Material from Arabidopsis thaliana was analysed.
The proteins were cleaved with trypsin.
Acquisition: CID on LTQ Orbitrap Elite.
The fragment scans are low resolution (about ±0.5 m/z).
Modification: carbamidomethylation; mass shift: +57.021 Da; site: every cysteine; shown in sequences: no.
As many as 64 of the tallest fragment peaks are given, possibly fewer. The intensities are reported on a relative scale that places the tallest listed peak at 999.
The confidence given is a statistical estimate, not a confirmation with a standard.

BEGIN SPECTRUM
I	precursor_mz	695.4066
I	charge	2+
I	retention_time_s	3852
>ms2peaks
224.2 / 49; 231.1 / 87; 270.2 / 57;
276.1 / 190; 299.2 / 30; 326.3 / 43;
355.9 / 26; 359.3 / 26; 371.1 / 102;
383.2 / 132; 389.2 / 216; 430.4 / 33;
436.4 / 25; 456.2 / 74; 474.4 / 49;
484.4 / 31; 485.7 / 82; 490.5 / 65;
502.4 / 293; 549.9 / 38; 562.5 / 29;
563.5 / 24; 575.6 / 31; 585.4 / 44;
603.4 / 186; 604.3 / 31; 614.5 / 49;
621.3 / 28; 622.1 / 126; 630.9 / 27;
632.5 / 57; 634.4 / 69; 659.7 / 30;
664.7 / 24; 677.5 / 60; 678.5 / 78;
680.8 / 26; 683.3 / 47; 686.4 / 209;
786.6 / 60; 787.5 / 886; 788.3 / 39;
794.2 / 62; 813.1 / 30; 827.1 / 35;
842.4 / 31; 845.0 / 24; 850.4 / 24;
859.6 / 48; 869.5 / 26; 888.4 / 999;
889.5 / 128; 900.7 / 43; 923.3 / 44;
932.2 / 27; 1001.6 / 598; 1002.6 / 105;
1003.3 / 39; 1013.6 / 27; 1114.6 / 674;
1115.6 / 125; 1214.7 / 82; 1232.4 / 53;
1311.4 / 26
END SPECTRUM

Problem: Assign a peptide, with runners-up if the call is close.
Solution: FKLITPSILSDR (0.99)

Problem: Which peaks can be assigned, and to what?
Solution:
276.1: b2
371.1: b3-18
389.2: b3
474.4: a4
484.4: b4-18
502.4: b4
603.4: y5 or b5
622.1: y11(2+)
686.4: precursor-18(2+)
787.5: y7
888.4: y8
889.5: y8 M+1
900.7: b8
1001.6: y9
1002.6: y9 M+1
1013.6: b9
1114.6: y10
1115.6: y10 M+1

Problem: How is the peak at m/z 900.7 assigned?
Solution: What appears at m/z 900.7 is b8, namely the first 8 residues (FKLITPSI), charge 1+.

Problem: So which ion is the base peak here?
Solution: The ion y8 gives the peak at m/z 888.4; it corresponds to the last 8 residues (TPSILSDR), charge 1+.

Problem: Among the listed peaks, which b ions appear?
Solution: b2, b3, b4, b8 and b9.